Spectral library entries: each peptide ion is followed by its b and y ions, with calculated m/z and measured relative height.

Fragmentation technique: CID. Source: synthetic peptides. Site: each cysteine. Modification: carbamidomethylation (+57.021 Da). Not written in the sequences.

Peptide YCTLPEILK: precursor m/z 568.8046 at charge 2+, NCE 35
```
1) 260.197 | 1.24 y2
2) 300.192 | 1.59 y5++
3) 324.101 | 31.23 b2
4) 356.734 | 0.81 y6++
5) 373.281 | 1.42 y3
6) 407.258 | 2.53 y7++
7) 425.149 | 6.49 b3
8) 487.273 | 7.37 y8++
9) 502.324 | 0.78 y4
10) 538.233 | 5.22 b4
11) 599.376 | 38.35 y5
12) 635.286 | 0.14 b5
13) 712.460 | 16.97 y6
14) 764.328 | 0.84 b6
15) 813.508 | 100.00 y7
16) 877.412 | 1.55 b7
17) 973.539 | 3.18 y8
18) 990.496 | 1.53 b8
```

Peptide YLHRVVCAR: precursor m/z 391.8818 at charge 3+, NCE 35
```
1) 123.582 | 0.01 y2++
2) 175.119 | 0.36 y1
3) 203.597 | 0.11 y3++
4) 207.610 | 0.01 b3++
5) 246.156 | 0.40 y2
6) 253.131 | 0.30 y4++
7) 277.155 | 5.44 b2
8) 285.661 | 0.85 b4++
9) 335.195 | 2.36 b5++
10) 380.716 | 19.10 y6++
11) 384.729 | 3.34 b6++
12) 406.187 | 3.20 y3
13) 414.214 | 1.51 b3
14) 449.245 | 100.00 y7++
15) 464.745 | 0.33 b7++
16) 500.263 | 0.20 b8++
17) 505.787 | 11.33 y8++
18) 570.315 | 0.52 b4
19) 604.324 | 0.94 y5
20) 669.383 | 0.41 b5
21) 768.452 | 0.05 b6
```

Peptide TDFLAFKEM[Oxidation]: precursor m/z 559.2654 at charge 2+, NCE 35
```
1) 166.053 | 2.24 y1
2) 217.082 | 9.79 b2
3) 285.633 | 0.31 y4++
4) 295.096 | 4.56 y2
5) 321.152 | 0.03 y5++
6) 364.150 | 38.26 b3
7) 412.221 | 1.07 b7++
8) 423.191 | 32.50 y3
9) 451.228 | 25.10 y7++
10) 477.234 | 35.96 b4
11) 508.742 | 1.13 y8++
12) 548.271 | 47.80 b5
13) 570.259 | 86.87 y4
14) 641.296 | 100.00 y5
15) 695.340 | 18.70 b6
16) 754.380 | 31.67 y6
17) 823.435 | 3.05 b7
18) 901.449 | 22.58 y7
19) 952.477 | 8.34 b8
20) 1016.476 | 0.57 y8
```